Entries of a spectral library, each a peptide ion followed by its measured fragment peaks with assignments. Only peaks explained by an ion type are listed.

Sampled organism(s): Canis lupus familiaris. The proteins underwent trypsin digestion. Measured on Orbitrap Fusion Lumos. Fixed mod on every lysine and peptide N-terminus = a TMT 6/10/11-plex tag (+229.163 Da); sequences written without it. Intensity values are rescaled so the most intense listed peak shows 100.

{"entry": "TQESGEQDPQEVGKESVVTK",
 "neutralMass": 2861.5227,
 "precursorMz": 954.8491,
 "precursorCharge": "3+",
 "mz_array": [1759.036, 1104.499, 230.170, 376.276, 948.846, 861.414, 891.532, 477.324, 576.393, 989.470, 762.494, 459.276, 560.324, 588.318, 702.943, 1557.721, 1305.806, 226.118],
 "intensity_array": [100.0, 84.0, 44.4, 22.5, 22.3, 20.3, 18.8, 18.5, 17.2, 16.3, 15.1, 14.7, 14.2, 12.4, 11.6, 10.1, 9.9, 7.8],
 "label": ["y12", "b8", "cleaved tag", "y1", "prec-H2O³⁺", "b6", "y6", "y2", "y3", "b7", "y5", "b2", "a3", "b3", "y9²⁺", "b12", "y8", "internal PQ"]}
Confidence: very high